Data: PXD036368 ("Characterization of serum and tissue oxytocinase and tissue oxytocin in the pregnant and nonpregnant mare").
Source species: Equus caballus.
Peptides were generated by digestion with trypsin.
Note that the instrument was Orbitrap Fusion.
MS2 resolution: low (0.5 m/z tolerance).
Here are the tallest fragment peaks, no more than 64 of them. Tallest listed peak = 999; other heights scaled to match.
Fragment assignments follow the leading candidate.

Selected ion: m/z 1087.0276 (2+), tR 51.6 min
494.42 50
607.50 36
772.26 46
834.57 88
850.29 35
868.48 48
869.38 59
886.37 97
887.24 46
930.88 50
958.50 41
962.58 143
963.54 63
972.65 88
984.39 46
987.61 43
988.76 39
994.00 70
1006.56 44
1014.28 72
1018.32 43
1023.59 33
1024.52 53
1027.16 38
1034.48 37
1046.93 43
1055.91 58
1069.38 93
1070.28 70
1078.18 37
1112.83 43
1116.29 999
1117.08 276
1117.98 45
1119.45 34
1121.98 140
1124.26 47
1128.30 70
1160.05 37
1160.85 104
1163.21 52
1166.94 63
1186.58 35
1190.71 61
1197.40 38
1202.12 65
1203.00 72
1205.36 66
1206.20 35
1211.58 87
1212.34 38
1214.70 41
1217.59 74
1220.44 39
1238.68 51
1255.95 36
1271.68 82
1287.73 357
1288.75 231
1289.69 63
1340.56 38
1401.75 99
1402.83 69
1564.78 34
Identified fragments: 494.42 = y4 | 607.50 = y5 +L | 834.57 = y7 +NI | 962.58 = y8 +Q | 1190.71 = y10 +EV | 1287.73 = y11 +P | 1401.75 = y12 +N | 1564.78 = y13 +Y | 772.26 = b7 | 886.37 = b8 +N | 1211.58 = b11 +PEV | 868.48 = b8-H2O | 869.38 = b8-NH3 | 1078.18 = prec-H2O++ | 887.24 = b8 isotope | 963.54 = y8 isotope | 1288.75 = y11 isotope | 1402.83 = y12 isotope
Peptide call: TM[Oxidation]ADSSYNPEVQNILSFLK - 99%
Error: -0.1 ppm; Explained intensity: 31%; Bond coverage: 8 of 18; Residues the ladder does not order: T1-S6, E10-V11, N13-I14, S16-K19